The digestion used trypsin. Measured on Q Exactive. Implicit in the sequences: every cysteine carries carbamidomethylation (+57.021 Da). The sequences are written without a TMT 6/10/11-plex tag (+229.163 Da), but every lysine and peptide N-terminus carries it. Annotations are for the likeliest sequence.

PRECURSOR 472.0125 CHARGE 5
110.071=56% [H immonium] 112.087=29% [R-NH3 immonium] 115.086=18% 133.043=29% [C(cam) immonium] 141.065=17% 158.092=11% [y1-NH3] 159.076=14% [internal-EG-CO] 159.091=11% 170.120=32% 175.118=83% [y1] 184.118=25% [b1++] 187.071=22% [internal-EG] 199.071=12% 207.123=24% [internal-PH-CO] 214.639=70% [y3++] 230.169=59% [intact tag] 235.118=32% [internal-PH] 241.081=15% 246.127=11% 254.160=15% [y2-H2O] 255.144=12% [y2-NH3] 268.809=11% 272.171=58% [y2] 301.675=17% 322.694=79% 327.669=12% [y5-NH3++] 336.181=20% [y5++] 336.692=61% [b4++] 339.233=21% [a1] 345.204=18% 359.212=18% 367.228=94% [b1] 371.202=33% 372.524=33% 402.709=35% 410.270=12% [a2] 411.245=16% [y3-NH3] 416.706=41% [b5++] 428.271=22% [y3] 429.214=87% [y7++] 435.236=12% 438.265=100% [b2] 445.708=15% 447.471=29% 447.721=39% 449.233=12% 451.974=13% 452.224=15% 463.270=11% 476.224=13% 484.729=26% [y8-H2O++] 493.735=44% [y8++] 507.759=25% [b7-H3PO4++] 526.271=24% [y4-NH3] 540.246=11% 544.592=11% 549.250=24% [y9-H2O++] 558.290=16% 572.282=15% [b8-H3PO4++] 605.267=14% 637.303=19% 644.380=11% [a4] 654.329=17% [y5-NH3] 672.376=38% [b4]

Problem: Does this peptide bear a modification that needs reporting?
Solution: Yes, record phosphorylation on S7.

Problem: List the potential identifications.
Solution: HAPHCLS[Phospho]EEEGEQDRPR (prob. 99%)